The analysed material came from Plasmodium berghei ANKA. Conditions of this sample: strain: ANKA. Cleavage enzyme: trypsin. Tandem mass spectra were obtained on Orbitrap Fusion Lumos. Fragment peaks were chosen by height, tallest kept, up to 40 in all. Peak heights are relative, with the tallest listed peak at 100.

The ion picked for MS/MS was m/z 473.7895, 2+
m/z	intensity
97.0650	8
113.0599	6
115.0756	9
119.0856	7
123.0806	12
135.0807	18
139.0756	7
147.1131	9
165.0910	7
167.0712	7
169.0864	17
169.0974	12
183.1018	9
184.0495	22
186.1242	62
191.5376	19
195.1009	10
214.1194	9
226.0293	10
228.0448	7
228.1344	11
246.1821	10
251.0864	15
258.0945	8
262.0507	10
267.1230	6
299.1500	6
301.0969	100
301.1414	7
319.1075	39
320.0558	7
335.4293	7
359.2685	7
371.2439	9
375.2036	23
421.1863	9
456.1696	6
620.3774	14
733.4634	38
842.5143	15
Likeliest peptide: NVLNFLVK
Est. probability: 0.98
Lower-ranked matches: none
Formula: C45H75N11O11
Theoretical neutral mass: 945.5648 Da
Mass error: -0.3 ppm
Explained intensity: 28%
Cleavages seen: 5 of 7
Annotation:
97.0650	8	?
113.0599	6	?
115.0756	9	?
119.0856	7	?
123.0806	12	?
135.0807	18	?
139.0756	7	?
147.1131	9	y1
165.0910	7	?
167.0712	7	?
169.0864	17	?
169.0974	12	?
183.1018	9	?
184.0495	22	?
186.1242	62	a2
191.5376	19	?
195.1009	10	?
214.1194	9	b2
226.0293	10	?
228.0448	7	?
228.1344	11	?
246.1821	10	y2
251.0864	15	?
258.0945	8	?
262.0507	10	?
267.1230	6	?
299.1500	6	?
301.0969	100	?
301.1414	7	?
319.1075	39	?
320.0558	7	?
335.4293	7	?
359.2685	7	y3
371.2439	9	?
375.2036	23	internal LNF
421.1863	9	?
456.1696	6	?
620.3774	14	y5
733.4634	38	y6
842.5143	15	?